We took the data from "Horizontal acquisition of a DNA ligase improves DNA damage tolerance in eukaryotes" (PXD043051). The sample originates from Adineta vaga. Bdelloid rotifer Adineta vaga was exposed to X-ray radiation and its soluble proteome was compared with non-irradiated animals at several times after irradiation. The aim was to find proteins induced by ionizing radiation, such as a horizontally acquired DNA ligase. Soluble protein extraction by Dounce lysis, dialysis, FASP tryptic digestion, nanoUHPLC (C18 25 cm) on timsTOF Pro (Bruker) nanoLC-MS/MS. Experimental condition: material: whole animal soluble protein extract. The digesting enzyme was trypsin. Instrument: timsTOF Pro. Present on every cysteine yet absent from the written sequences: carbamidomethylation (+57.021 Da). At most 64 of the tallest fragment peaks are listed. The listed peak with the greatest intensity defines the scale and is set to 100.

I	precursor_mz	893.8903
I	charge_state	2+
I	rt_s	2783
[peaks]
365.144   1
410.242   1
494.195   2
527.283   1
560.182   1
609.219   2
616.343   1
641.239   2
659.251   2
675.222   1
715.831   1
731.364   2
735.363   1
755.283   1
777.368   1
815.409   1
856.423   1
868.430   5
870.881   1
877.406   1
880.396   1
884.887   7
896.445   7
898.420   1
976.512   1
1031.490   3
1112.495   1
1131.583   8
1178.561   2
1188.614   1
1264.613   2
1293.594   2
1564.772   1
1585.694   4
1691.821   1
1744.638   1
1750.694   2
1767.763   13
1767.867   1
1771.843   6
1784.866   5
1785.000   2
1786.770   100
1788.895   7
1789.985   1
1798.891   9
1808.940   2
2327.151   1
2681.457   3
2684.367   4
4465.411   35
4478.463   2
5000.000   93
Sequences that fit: {"NSYEDFYHDEIAQR": "90%"}
PTMs: none
Formula: C78H107N21O28
Monoisotopic mass: 1785.7594 Da
Intensity explained: 36%
Bonds covered: 8 of 13
Observed mass: 1785.766 Da
Interpreted peaks: 616.34 (y5), 731.36 (y6 +D), 868.43 (y7 +H), 1031.49 (y8 +Y), 1178.56 (y9 +F), 1293.59 (y10 +D), 1585.69 (y12 +YE), 365.14 (b3 +NSY), 494.20 (b4 +E), 609.22 (b5 +D), 884.89 (precursor-H2O(2+)), 1786.77 (precursor)